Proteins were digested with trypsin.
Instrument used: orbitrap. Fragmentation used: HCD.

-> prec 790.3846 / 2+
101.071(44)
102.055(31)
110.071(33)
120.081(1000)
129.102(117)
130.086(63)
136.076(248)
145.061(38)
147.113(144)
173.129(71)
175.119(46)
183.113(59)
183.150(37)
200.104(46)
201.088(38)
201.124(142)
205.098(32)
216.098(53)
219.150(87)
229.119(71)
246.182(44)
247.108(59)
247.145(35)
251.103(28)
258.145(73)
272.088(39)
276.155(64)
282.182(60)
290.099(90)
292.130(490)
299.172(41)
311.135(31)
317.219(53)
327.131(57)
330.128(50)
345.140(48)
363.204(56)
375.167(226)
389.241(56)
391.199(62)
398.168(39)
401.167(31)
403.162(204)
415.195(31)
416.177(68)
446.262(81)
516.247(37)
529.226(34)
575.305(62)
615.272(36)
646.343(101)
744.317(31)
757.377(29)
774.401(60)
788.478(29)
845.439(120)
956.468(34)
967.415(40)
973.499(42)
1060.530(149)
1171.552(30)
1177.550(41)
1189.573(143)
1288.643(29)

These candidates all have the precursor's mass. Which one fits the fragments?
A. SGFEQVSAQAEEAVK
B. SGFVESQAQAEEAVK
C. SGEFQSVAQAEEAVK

Option B, SGFVESQAQAEEAVK. How many b and y ions does each candidate match? 11 for A, 15 for B and 9 for C.

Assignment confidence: 0.99
Explained peaks: 120.081: imm. F, 292.130: b3, 1060.530: y10, 147.113: y1, 1189.573: y11, 201.124: internal VE-CO, 845.439: y8, 129.102: y1-H2O, 646.343: y6, 219.150: internal FV-CO, 446.262: y4, 229.119: internal VE, 416.177: internal ESQA, 130.086: y1-NH3, 391.199: b4, 575.305: y5, 774.401: y7, 327.131: internal ESQ-H2O, 363.204: a4, 216.098: internal SQ, 317.219: y3, 330.128: internal AEE, 345.140: internal ESQ, 200.104: internal QA, 101.071: imm. Q, 246.182: y2, 973.499: y9, 145.061: b2, 201.088: internal AE, 247.145: internal FV, 956.468: y9-NH3, 205.098: internal GF, 415.195: internal SQAQ, 401.167: internal AEEA, 102.055: imm. E, 1171.552: y11-H2O, 1288.643: y12, 757.377: y7-NH3